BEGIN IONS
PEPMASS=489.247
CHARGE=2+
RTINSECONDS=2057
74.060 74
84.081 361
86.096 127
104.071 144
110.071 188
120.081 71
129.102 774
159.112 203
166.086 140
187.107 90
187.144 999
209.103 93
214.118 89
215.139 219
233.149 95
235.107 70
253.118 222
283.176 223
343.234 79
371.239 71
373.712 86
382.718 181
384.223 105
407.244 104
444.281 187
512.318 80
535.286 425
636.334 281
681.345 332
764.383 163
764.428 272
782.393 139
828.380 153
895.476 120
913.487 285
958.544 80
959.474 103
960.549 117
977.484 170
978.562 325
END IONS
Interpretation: HAKGFGM[Oxidation]TL
Match confidence: probable
Other possibilities: -
PTMs: oxidation on M7 | Explained intensity: 25% | Bond coverage: 2 of 8 | Protein match: Cap-specific mRNA (nucleoside-2'-O-)-methyltransferase 1 (CMTR1, Q8N1G2) | Position in protein: 294-302 | Species: Homo sapiens | Observed mass: 976.479 Da
Labelled peaks:
y2 233.149
b2 209.103
y2-H2O 215.139
b7-CH4SO 681.345
b8-CH4SO 782.393
b8-H2O 828.380
precursor 977.484
T immonium 74.060
K-NH3 immonium 84.081
L/I immonium 86.096
H immonium 110.071
F immonium 120.081
Probably co-isolated: TLKTPGKSF, charge 2, m/z 489.78; its peaks: y1 166.086, y2 253.118, b3 343.234, b4 444.281, y5 535.286, y6 636.334, y7 764.428

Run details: Species in the dataset: Homo sapiens and Human immunodeficiency virus 1. The sample: strain: CD4.221-C*12:02; material: B lymphoblastoid cells; treatment: HIV-1 NL4-3 infection; genotype: virus wild type; time: 3 days post infection; extract: HLA class I peptides (W6/32 immunoprecipitation); fraction: odd fraction pool. These peptides were analyzed without prior protease digestion. Data acquired on Q Exactive HF.